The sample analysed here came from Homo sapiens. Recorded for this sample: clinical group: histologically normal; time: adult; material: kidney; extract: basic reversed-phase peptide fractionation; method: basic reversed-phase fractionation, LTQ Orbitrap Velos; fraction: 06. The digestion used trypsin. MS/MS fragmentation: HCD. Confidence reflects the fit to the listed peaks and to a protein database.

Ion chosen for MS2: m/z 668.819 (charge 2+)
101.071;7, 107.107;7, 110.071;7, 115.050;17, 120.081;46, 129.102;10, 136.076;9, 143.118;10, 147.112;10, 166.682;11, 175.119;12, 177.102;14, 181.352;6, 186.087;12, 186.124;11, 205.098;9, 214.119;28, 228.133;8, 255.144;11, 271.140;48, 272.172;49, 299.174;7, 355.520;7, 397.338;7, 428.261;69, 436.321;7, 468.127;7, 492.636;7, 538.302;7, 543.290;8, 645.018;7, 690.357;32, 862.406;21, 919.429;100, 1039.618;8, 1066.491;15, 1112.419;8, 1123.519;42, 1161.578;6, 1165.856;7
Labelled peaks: 175.119 -> y1, 272.172 -> y2, 428.261 -> y4, 543.290 -> y5, 690.357 -> y6, 862.406 -> y8, 919.429 -> y9, 1066.491 -> y10, 1123.519 -> y11, 115.050 -> b1, 214.119 -> b2, 271.140 -> b3, 255.144 -> y2-NH3, 186.124 -> a2, 177.102 -> internal-GF-CO, 205.098 -> internal-GF, 120.081 -> imm. F
Peptide call: (+43.01)-AVGFGGDFDGVPR (secure, 99%)
Modified residues: carbamylation on the N-terminus; Formula: C59H85N17O19; Calculated monoisotopic mass: 1335.6208 Da; Intensity explained: 75%; Bonds covered: 10 of 12; Observed mass: 1335.623 Da; Order not shown by the fragments: G6-D7, G10-V11